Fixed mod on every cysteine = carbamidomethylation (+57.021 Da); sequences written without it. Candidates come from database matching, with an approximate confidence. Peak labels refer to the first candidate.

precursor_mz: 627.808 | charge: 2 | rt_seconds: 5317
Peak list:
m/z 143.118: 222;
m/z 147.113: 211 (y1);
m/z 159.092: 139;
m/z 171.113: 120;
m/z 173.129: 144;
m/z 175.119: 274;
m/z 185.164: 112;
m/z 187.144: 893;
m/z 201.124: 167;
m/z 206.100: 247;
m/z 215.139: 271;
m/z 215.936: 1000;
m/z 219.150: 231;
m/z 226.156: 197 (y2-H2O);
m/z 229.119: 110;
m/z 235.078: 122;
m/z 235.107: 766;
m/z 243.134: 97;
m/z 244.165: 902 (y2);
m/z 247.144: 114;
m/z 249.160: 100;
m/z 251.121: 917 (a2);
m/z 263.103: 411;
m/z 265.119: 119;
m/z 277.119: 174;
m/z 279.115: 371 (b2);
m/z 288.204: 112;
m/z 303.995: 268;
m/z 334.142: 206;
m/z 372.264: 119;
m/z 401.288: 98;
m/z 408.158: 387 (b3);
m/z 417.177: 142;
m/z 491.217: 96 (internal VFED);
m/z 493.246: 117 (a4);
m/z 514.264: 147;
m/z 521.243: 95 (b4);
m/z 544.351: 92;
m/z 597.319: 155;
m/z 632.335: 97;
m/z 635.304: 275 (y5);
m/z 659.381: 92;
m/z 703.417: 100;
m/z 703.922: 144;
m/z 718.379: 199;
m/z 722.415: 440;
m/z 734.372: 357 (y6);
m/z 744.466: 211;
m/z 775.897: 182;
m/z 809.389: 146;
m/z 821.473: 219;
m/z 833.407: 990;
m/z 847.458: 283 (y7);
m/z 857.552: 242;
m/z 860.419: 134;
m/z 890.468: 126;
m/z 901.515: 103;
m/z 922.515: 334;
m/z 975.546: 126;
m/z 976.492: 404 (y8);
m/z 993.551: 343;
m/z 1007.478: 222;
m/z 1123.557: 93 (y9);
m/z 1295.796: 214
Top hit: MFEIVFEDPK - 99%
Theoretical neutral mass: 1253.6002 Da
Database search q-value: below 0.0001
Source protein: Bifunctional glutamate/proline--tRNA ligase (EPRS1, A0AAA9TMZ2)
Position in protein: 1257-1266
Organism: Bos taurus
Neutral mass: 1253.601 Da

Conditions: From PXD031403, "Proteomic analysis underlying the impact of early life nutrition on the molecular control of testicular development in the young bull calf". Sample source (organism): Bos taurus. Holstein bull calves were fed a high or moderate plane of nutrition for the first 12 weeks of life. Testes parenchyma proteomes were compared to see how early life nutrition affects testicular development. Experimental condition: material: testes parenchyma. The protease used was trypsin. Acquisition: HCD on Q Exactive.